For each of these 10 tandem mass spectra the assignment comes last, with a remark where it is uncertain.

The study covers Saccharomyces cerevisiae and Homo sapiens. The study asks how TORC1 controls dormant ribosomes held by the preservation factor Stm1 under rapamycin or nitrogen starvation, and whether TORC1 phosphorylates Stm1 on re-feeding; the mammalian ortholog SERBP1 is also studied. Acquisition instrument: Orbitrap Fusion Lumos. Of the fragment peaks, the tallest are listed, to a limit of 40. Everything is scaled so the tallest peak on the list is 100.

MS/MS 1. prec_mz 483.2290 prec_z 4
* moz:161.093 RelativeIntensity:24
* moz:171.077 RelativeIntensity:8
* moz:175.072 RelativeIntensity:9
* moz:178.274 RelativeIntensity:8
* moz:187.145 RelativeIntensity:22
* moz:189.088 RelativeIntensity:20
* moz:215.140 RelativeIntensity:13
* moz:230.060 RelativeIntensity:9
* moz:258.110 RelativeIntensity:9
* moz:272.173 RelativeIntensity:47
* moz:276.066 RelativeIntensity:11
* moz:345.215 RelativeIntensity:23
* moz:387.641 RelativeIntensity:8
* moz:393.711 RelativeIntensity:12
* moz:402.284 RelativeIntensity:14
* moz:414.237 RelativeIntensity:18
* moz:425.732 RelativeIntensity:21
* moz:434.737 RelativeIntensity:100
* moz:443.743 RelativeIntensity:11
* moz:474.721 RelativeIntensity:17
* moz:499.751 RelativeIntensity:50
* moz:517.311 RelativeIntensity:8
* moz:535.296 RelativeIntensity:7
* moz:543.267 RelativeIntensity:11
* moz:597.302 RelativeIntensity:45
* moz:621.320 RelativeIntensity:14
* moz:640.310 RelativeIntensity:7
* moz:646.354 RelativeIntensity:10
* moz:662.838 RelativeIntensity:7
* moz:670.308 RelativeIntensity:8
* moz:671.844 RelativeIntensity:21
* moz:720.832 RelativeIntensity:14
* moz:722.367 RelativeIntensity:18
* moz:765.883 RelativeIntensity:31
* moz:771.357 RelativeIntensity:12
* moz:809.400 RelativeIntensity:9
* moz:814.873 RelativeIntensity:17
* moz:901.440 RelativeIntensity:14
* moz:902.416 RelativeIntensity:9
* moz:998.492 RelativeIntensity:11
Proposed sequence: ITSSTTGDKHFDKS[Phospho]PTK
Probability correct: 98%
Peaks accounted for:
765.883: y14-H3PO4^2
345.215: y3
187.145: a2
671.844: y12-H3PO4^2
722.367: y13-H3PO4^2
414.237: y4-H3PO4
814.873: y14^2
621.320: y11-H3PO4^2
720.832: y12^2
215.140: b2
771.357: y13^2
809.400: y15-H3PO4^2
670.308: y11^2
640.310: y5
535.296: y9-H3PO4^2

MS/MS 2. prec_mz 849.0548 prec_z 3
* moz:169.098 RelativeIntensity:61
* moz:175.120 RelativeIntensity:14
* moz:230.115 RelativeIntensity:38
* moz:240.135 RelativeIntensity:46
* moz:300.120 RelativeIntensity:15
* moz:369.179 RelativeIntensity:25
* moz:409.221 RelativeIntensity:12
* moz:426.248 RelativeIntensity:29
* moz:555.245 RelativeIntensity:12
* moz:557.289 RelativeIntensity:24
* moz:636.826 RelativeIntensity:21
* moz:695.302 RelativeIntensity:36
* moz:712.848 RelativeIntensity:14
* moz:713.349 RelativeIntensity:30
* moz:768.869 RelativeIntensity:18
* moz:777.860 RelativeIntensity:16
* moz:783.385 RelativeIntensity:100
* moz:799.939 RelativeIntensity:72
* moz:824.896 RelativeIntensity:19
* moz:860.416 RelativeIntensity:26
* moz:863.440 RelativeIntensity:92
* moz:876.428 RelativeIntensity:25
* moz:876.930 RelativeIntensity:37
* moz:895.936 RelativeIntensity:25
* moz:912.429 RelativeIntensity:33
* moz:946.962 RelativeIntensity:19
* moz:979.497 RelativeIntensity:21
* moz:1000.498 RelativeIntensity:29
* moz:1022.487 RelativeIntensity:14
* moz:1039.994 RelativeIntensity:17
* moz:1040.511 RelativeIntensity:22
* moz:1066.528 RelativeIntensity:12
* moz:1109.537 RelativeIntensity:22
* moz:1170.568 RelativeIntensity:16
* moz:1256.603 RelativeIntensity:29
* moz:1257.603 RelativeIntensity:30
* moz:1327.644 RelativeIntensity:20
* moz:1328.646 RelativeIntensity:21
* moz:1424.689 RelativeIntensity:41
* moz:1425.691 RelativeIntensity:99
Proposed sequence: not identified

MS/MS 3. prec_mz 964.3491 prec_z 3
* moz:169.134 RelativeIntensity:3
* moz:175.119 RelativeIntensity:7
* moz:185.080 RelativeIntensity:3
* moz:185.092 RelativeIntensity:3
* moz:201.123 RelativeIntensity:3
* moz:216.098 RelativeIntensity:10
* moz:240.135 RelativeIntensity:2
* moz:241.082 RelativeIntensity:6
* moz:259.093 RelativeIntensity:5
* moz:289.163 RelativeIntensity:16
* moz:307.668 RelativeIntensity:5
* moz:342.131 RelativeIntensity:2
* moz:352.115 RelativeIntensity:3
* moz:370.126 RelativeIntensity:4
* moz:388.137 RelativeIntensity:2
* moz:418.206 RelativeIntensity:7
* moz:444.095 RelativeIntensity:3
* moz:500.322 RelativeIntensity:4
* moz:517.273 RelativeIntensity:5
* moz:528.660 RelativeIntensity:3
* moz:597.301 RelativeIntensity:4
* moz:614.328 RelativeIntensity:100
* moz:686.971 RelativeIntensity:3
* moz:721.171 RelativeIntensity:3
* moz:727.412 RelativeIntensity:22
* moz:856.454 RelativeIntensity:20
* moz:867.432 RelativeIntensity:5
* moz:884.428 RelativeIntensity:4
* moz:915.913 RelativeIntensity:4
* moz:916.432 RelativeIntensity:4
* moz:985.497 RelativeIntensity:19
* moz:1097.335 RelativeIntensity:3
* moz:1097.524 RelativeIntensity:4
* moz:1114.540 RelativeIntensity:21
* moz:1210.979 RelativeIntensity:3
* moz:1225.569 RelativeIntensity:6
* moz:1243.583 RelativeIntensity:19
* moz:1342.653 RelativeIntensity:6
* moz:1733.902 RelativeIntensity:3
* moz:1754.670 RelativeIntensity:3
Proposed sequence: no peptide assigned

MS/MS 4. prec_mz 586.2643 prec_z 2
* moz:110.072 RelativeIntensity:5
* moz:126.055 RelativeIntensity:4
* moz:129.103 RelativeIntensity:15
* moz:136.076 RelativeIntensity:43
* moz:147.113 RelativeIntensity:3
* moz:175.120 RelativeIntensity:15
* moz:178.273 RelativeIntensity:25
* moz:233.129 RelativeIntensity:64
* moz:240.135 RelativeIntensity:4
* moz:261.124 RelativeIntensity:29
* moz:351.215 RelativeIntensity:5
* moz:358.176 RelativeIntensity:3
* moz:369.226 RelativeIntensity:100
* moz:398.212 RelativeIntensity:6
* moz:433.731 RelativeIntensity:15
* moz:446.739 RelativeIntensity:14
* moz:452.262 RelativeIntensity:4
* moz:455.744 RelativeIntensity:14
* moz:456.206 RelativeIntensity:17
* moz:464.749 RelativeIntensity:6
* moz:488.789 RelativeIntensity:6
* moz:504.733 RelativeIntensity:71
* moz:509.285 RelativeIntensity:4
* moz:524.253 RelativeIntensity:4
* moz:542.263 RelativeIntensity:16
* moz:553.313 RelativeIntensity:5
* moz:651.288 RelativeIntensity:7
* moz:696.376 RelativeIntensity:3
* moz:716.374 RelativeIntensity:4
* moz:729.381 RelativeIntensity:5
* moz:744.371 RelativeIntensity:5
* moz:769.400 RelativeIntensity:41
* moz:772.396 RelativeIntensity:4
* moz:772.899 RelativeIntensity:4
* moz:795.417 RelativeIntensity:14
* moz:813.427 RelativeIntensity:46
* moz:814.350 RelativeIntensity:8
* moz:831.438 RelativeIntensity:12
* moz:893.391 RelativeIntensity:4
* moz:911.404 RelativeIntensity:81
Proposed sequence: YPPYTT[Phospho]PPR
Probability correct: 85%
Also possible: YPPYT[Phospho]TPPR [15%]
The doubt is over which residue is modified.
Peaks accounted for (top candidate):
369.226: y3
911.404: y7
504.733: y8^2
233.129: a2
813.427: y7-H3PO4
136.076: Y immonium
261.124: b2
456.206: y7^2
175.120: y1
455.744: y8-H3PO4^2
814.350: y6
651.288: y5
553.313: y5-H3PO4
351.215: y3-H2O
716.374: y6-H3PO4
893.391: y7-H2O
452.262: y4-H3PO4
358.176: b3

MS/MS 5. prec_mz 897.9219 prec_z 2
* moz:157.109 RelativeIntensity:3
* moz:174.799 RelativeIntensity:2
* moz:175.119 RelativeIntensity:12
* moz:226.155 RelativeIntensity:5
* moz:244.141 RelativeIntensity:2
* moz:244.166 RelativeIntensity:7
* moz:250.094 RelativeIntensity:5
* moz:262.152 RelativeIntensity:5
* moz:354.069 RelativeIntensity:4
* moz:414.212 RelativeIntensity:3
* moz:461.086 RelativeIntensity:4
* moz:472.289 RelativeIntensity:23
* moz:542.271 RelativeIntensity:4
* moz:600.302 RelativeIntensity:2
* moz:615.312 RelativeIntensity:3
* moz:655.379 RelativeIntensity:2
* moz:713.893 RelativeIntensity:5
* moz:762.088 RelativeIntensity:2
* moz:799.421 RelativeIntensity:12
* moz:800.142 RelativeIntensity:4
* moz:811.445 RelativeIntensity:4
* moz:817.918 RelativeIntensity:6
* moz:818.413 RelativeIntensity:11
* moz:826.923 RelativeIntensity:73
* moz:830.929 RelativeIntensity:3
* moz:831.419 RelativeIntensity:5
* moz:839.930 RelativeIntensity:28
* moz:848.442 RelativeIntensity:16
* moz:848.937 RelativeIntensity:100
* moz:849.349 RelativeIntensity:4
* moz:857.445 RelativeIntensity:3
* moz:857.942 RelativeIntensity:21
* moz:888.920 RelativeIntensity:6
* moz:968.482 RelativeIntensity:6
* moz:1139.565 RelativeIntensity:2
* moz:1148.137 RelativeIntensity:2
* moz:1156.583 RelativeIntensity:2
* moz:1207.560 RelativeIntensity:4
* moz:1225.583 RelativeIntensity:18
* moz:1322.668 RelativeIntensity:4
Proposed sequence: RQEQPSIESTS[Phospho]PISR
Probability correct: 95%
Peaks accounted for:
848.937: precursor-H3PO4^2
472.289: y4
1225.583: b11-H3PO4
175.119: y1
968.482: b8
888.920: precursor-H2O^2
262.152: y2
542.271: b4
157.109: y1-H2O
414.212: b3
244.141: y2-H2O

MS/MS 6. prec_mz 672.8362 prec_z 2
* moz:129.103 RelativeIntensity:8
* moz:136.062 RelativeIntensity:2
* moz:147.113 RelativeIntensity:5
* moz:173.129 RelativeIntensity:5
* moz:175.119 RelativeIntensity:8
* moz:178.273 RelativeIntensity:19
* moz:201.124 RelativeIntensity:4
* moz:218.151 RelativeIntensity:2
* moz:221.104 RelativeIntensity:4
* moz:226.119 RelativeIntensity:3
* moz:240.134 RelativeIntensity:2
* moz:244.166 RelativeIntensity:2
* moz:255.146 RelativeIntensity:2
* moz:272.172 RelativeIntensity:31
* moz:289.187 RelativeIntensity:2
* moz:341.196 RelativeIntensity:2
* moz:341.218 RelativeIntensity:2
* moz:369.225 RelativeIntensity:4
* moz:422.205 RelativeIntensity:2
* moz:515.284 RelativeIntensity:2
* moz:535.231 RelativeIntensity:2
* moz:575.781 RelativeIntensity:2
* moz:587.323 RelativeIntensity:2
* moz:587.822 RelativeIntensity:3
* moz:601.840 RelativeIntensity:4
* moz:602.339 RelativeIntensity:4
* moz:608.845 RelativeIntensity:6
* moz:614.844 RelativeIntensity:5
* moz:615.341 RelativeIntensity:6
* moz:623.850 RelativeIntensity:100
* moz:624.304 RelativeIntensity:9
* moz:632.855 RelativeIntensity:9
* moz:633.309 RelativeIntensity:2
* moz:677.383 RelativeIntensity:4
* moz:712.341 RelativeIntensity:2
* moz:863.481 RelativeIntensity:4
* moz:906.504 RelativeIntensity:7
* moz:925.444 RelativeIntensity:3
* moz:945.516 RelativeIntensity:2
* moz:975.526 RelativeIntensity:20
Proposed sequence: not identified

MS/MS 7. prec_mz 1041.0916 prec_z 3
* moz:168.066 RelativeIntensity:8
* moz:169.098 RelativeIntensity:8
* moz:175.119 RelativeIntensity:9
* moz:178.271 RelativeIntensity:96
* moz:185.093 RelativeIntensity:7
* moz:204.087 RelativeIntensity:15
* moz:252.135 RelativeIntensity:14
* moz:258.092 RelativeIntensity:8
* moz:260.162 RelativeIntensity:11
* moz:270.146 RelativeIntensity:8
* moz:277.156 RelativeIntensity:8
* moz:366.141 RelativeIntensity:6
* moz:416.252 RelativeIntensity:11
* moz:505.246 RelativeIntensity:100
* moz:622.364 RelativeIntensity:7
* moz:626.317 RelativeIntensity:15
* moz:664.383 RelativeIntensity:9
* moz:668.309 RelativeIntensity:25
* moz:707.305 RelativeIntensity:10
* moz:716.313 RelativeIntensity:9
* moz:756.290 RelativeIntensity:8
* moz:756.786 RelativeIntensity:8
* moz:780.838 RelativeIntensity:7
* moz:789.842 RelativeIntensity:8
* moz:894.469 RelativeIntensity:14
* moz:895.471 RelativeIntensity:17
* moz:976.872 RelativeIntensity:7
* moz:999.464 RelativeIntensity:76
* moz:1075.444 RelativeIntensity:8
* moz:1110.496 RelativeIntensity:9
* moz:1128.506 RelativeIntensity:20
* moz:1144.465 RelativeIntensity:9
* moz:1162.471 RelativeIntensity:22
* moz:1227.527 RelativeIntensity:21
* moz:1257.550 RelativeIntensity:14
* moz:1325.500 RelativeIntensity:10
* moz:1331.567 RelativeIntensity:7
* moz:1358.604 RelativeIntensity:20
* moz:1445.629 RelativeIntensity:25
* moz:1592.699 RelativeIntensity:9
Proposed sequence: not identified

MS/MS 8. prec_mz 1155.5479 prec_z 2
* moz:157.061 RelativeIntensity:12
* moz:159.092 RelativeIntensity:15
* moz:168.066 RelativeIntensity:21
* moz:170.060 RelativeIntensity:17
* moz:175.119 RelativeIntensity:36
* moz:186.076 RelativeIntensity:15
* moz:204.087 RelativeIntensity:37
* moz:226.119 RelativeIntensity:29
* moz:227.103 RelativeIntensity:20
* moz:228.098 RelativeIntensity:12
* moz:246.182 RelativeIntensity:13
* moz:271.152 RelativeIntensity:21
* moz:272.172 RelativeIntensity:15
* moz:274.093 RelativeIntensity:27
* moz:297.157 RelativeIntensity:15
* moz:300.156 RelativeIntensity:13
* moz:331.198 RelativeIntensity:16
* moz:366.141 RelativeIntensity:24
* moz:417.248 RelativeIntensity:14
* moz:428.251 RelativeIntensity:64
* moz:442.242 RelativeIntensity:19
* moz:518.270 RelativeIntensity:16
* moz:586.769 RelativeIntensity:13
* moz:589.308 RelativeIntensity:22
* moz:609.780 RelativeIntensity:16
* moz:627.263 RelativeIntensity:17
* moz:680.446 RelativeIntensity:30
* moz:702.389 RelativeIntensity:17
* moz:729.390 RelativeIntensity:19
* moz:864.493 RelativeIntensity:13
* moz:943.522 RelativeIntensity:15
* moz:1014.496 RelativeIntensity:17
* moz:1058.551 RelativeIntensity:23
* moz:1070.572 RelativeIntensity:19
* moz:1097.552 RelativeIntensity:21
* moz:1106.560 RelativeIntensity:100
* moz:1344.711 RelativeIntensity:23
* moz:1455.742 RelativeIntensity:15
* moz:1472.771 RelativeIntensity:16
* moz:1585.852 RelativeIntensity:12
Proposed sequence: no peptide assigned

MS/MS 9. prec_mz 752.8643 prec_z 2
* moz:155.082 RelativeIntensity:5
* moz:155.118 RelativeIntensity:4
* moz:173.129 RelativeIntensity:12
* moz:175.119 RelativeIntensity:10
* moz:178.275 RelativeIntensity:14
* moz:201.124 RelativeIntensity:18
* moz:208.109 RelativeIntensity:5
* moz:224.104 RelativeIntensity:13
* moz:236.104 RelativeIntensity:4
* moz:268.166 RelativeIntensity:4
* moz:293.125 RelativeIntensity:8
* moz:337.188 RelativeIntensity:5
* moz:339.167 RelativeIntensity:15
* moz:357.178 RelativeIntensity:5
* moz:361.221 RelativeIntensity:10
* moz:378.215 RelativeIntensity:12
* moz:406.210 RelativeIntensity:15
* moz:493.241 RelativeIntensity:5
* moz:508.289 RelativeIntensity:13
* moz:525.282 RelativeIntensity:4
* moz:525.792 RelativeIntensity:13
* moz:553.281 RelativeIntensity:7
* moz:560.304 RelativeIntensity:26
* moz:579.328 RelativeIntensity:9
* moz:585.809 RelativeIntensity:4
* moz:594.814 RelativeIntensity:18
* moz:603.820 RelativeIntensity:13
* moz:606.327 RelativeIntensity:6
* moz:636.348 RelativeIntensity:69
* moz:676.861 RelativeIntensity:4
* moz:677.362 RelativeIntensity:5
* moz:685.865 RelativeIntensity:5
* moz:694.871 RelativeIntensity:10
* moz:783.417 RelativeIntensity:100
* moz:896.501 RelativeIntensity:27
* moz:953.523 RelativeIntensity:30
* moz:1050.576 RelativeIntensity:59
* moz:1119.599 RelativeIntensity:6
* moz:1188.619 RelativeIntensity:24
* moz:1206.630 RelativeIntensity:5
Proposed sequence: LSSS[Phospho]PGLFGAFSVR
Probability correct: 98%
Peaks accounted for:
783.417: y7
636.348: y6
1050.576: y10
953.523: y9
896.501: y8
560.304: y11-H3PO4^2
201.124: b2
525.792: y10^2
603.820: y12-H3PO4^2
508.289: y4
173.129: a2
361.221: y3
175.119: y1
579.328: y5
1119.599: y11-H3PO4
155.082: internal PG
357.178: b4-H3PO4
1206.630: y12-H3PO4
268.166: internal PGL

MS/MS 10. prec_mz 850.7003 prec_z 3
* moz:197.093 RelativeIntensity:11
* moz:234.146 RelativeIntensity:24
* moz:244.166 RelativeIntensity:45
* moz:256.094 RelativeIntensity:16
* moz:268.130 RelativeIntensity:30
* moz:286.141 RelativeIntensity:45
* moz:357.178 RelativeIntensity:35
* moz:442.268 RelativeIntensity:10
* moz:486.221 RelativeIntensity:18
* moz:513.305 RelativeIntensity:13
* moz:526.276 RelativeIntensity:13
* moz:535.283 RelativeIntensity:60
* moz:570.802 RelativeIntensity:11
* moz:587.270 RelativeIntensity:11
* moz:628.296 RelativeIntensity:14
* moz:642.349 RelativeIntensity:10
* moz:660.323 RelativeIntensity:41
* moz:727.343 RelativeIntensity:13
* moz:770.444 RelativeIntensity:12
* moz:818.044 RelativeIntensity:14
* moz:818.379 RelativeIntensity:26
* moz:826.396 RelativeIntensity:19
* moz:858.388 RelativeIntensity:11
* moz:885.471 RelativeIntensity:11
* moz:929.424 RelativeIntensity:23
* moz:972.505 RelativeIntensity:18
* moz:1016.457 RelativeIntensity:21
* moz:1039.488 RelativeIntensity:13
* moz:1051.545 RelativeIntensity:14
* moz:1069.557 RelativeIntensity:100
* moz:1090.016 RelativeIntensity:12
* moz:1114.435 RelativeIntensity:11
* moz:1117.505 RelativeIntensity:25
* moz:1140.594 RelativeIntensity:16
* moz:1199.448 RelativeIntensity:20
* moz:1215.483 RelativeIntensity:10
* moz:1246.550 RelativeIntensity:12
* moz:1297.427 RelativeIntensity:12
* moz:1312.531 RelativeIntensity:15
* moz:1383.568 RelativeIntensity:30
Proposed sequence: GSETGSETHES[Phospho]DLAPSDKEAPTPK
Probability correct: 35%
Also possible: GSETGSET[Phospho]HESDLAPSDKEAPTPK [30%]; GSETGS[Phospho]ETHESDLAPSDKEAPTPK [25%]
The doubt is over which residue is modified.
Peaks accounted for (top candidate):
1069.557: y10
535.283: y10^2
244.166: y2
1383.568: b14-H3PO4
818.379: precursor-H3PO4^3 M+1
1016.457: y18^2
1199.448: b12-H3PO4
972.505: y9
1140.594: y11
256.094: b3-H2O
1312.531: b13-H3PO4
818.044: precursor-H3PO4^3
1051.545: y10-H2O
628.296: internal PSDKEA
513.305: y5
526.276: y10-H2O^2
1039.488: y20-H3PO4^2
770.444: y7
1297.427: b12
1090.016: y21-H3PO4^2
885.471: y8
570.802: y11^2
442.268: y4
642.349: y6